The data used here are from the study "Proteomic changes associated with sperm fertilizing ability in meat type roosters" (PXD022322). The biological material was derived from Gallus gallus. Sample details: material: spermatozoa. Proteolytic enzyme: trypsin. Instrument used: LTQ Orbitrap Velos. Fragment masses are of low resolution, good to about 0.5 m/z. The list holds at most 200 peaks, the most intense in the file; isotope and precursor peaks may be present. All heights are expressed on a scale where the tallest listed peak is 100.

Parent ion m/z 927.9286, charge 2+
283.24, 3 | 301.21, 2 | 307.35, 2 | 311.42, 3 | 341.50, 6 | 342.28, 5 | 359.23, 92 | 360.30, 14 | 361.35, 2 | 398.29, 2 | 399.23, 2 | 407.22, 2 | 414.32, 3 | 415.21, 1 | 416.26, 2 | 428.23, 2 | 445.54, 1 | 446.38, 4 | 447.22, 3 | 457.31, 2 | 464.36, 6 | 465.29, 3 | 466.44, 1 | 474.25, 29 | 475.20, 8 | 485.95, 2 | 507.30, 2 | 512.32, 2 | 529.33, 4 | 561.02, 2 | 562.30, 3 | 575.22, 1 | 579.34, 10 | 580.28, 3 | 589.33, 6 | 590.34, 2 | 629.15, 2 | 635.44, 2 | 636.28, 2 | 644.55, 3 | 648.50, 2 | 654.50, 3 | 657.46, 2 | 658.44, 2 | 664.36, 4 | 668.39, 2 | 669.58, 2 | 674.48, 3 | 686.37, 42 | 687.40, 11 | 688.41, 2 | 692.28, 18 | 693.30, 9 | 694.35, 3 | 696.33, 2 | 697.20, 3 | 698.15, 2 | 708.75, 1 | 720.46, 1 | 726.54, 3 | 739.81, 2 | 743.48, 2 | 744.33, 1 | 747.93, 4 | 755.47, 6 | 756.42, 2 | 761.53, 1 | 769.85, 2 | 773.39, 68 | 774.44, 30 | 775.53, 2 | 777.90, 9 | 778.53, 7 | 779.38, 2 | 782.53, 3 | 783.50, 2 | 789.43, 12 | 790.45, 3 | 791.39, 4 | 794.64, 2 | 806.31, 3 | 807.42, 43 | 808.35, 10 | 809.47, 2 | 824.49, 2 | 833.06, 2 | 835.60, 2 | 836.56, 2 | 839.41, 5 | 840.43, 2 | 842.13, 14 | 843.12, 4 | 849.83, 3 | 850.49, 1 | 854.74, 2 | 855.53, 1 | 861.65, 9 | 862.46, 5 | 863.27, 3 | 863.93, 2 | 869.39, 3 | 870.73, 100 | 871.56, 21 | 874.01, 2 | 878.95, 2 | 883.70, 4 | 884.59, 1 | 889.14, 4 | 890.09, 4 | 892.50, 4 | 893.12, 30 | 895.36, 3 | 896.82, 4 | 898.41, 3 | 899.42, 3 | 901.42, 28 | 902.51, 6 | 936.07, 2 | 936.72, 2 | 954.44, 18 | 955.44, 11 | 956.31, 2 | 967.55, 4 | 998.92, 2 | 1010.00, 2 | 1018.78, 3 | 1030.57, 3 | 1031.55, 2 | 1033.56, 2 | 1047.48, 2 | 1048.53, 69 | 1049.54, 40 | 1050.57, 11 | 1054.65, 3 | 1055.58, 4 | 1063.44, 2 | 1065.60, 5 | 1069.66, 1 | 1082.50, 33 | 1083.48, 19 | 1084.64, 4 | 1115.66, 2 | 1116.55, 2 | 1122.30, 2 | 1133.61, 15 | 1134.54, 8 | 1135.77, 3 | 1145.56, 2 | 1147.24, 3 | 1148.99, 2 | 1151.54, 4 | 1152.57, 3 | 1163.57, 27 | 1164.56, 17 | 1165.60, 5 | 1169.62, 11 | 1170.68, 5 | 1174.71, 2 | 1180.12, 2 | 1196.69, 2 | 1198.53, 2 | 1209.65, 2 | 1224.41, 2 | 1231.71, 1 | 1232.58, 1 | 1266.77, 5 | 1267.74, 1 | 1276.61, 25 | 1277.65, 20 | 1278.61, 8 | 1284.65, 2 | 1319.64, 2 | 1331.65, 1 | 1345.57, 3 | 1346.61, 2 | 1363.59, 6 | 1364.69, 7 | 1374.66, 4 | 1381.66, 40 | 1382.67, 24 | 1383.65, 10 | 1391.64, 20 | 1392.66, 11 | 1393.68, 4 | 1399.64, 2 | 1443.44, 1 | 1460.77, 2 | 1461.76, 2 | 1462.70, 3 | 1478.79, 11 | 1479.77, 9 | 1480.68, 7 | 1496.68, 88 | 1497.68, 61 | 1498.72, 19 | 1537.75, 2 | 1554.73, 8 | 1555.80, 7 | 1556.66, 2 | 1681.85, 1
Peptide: DGKYDLDFKSPDDPSR (confidence 99%)
Molecular formula: C80H119N21O30
Error: -0.3 ppm
Matched intensity: 72%
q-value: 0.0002
Neutral mass: 1853.843 Da
Ion assignments: 359.23 y3, 474.25 y4, 589.33 y5, 686.37 y6, 773.39 y7, 901.42 y8, 1048.53 y9, 1163.57 y10, 1276.61 y11, 1391.64 y12, 1554.73 y13, 777.90 y13(2+), 842.13 y14(2+), 870.73 y15(2+), 301.21 b3, 464.36 b4, 579.34 b5, 692.28 b6, 807.42 b7, 954.44 b8, 1082.50 b9, 1169.62 b10, 1381.66 b12, 1496.68 b13, 1030.57 y9-H2O, 1145.56 y10-H2O, 1374.66 y12-NH3, 861.65 y15-H2O(2+), 283.24 b3-H2O, 562.30 b5-NH3, 789.43 b7-H2O, 1065.60 b9-NH3, 1151.54 b10-H2O, 1363.59 b12-H2O, 1364.69 b12-NH3, 1478.79 b13-H2O, 664.36 a6, 360.30 y3 isotope, 475.20 y4 isotope, 580.28 b5 isotope, 590.34 y5 isotope, 687.40 y6 isotope, 693.30 b6 isotope, 774.44 y7 isotope, 808.35 b7 isotope, 902.51 y8 isotope, 955.44 b8 isotope, 1049.54 y9 isotope, 1083.48 b9 isotope, 1164.56 y10 isotope, 1170.68 b10 isotope, 1277.65 y11 isotope, 1382.67 b12 isotope, 1392.66 y12 isotope, 1479.77 b13-H2O isotope, 1497.68 b13 isotope, 1555.80 y13 isotope